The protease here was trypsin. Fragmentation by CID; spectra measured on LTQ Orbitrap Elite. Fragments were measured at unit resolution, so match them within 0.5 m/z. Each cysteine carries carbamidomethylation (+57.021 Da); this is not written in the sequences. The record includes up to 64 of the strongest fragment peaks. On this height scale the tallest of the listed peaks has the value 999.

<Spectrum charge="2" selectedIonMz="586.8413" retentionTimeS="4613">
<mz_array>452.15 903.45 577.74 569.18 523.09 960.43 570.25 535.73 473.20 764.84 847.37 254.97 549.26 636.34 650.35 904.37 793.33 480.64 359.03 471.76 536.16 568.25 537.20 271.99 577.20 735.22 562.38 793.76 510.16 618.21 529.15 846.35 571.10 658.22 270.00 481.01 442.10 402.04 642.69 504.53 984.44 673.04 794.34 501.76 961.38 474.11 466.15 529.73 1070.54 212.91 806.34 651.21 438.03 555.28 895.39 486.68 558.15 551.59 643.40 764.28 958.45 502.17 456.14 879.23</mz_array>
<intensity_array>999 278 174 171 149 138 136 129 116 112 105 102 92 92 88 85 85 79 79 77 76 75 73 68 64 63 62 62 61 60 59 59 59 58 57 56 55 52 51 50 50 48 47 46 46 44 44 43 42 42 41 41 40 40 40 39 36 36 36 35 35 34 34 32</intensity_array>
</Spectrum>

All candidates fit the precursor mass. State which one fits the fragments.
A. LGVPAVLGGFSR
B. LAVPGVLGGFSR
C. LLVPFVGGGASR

Option A. Counting the matched b and y ions gives 13 for A, 8 for B and 4 for C.

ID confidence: 99%
Interpreted peaks:
b3 270.00
y9++ 452.15
y4 466.15
y5 523.09
prec-H2O++ 577.74
y6-H2O 618.21
y6 636.34
b7 650.35
b7 13C 651.21
y7 735.22
b9 764.28
y8 806.34
y9 903.45
y9 13C 904.37
y10-H2O 984.44